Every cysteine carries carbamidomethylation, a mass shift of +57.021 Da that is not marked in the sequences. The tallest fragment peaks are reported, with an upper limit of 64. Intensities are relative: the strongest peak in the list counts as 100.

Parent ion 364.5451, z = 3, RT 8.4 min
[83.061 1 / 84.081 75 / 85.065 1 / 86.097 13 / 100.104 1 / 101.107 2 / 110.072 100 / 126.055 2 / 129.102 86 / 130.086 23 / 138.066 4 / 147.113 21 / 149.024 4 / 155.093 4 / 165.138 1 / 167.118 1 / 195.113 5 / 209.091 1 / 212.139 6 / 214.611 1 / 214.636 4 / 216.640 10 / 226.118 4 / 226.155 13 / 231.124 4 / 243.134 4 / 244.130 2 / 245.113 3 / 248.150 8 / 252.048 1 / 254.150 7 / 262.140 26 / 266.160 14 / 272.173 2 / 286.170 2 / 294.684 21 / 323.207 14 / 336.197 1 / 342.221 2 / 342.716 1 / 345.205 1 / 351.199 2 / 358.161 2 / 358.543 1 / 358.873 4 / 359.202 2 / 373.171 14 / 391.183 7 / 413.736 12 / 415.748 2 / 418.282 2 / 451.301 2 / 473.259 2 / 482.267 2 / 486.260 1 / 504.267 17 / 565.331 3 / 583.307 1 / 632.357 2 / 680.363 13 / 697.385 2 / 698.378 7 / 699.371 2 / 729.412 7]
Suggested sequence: HKPPKLEDK, 99%
Modifications: none | Molecular formula: C49H82N14O14 | Protein match: F-actin cross-linking protein (DPMN_090261, A0A9D4KXE1) | Protein positions: 322-330 | Residues the ladder does not order: H1-K2
What each peak is:
84.081 immonium K-NH3
86.097 immonium L/I
101.107 immonium K
110.072 immonium H
129.102 y1-H2O
130.086 y1-NH3
147.113 y1
167.118 int(PP-CO)
195.113 int(PP)
226.155 int(KP)
243.134 int(LE)
244.130 y2-H2O
245.113 y2-NH3
248.150 b2-H2O
262.140 y2
266.160 b2
286.170 b5-NH3 2+
294.684 b5 2+
323.207 int(KPP)
342.221 b6-H2O 2+
342.716 b6-NH3 2+
345.205 b3-H2O
358.161 int(LED)
358.543 parent-H2O 3+
358.873 parent-NH3 3+
373.171 y3-H2O
391.183 y3
413.736 y7 2+
415.748 b7 2+
451.301 int(KPPK)
473.259 b8 2+
486.260 y4-H2O
504.267 y4
565.331 int(PPKLE)
583.307 int(PKLED)
632.357 y5
680.363 int(PPKLED)
729.412 y6

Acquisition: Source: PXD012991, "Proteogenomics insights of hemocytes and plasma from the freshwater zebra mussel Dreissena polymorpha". Sample from Dreissena polymorpha. Digestion of the proteins employed trypsin. Source instrument: Q Exactive.